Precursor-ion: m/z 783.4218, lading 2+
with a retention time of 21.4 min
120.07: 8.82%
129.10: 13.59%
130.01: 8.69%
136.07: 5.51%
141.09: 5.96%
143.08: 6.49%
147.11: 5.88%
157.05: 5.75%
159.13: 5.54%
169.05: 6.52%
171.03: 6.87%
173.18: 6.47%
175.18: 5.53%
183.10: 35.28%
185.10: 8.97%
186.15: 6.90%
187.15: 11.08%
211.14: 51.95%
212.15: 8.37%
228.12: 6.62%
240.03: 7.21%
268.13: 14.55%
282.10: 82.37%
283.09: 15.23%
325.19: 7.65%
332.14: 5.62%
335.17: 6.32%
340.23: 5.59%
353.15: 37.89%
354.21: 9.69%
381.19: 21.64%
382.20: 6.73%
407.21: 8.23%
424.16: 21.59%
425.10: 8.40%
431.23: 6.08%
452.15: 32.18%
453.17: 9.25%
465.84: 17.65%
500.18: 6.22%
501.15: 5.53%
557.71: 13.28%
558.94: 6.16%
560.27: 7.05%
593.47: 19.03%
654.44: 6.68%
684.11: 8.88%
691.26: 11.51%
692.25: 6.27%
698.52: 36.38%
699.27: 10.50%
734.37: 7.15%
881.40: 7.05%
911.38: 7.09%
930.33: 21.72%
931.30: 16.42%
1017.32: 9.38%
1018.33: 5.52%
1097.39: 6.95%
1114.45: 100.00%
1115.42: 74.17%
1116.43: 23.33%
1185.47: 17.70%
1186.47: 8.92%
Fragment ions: 147.11 [y1], 332.14 [y3], 431.23 [y4], 560.27 [y5], 691.26 [y6], 930.33 [y9], 465.84 [y9++], 1017.32 [y10], 1114.45 [y11], 557.71 [y11++], 1185.47 [y12], 593.47 [y12++], 698.52 [y14++], 171.03 [b2], 268.13 [b3], 381.19 [b4], 452.15 [b5], 129.10 [y1-H2O], 500.18 [y10-H2O++], 1097.39 [y11-NH3], 143.08 [a2], 240.03 [a3], 353.15 [a4], 424.16 [a5], 382.20 [b4 iso1], 453.17 [b5 iso1], 692.25 [y6 iso1], 931.30 [y9 iso1], 1018.33 [y10 iso1], 1115.42 [y11 iso1], 1186.47 [y12 iso1]
Proposed peptide: VAPLAPSPAAMEVQGK, probability 99%
Modifications: none
Monoisotopic mass: 1564.8283 Da
Error: +0.5 ppm
Bond coverage: 11 of 15
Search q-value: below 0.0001
Species: Drosophila melanogaster
Precursor neutral mass: 1564.829 Da

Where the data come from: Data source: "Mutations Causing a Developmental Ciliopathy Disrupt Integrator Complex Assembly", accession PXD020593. Species listed for the study: Drosophila melanogaster and Homo sapiens. Cleavage enzyme: trypsin. Acquired on Orbitrap Fusion. MS2 resolution: low (0.5 m/z tolerance).